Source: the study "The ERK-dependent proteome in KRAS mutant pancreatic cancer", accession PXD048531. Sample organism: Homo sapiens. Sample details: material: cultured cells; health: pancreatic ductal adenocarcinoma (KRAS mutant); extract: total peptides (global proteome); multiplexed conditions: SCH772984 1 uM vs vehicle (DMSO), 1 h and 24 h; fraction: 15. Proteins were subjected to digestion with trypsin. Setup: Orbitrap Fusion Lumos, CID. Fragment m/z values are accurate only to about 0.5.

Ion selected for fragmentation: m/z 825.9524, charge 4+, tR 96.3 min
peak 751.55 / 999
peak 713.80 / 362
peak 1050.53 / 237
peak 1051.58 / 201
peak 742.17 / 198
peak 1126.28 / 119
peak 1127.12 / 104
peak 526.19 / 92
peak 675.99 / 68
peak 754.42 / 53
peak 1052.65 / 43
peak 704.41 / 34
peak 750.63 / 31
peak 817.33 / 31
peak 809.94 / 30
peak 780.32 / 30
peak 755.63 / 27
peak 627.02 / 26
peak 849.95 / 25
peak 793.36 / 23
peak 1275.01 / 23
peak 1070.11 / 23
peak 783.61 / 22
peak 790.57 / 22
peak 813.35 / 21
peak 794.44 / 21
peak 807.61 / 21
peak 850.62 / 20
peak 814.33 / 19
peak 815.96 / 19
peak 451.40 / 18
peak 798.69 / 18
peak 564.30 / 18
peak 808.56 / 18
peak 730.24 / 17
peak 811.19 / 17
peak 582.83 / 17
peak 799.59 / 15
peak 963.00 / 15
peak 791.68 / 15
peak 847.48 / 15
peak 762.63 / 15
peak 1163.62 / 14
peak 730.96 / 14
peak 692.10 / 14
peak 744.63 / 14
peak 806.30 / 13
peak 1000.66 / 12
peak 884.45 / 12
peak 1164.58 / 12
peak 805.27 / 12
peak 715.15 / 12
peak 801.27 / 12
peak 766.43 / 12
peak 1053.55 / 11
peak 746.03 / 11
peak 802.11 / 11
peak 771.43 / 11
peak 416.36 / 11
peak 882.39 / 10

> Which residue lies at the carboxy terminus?
R = arginine.

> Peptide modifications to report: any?
Yes, it carries a TMTpro tag on the N-terminus, a TMTpro tag on K1, carbamidomethylation on C7, carbamidomethylation on C10 and oxidation on M12.

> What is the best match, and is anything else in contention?
1) [+304.2071]-K[+304.2071]IEAAHC[+57.0215]LAC[+57.0215]DM[+15.9949]LIPAQPQLLQR, probability 0.99

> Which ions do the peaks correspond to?
526.19 = b4 2+ or y9 2+; 713.80 = b13 3+; 754.42 = y6; 1050.53 = y9 or b4; 1126.28 = b14 2+ or y19 2+

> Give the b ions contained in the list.
b13.

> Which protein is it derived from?
A-kinase anchor protein 8 (AKAP8, O43823), residues 475 to 497.

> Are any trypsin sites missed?
The enzyme failed to cut after K1, giving a count of 1.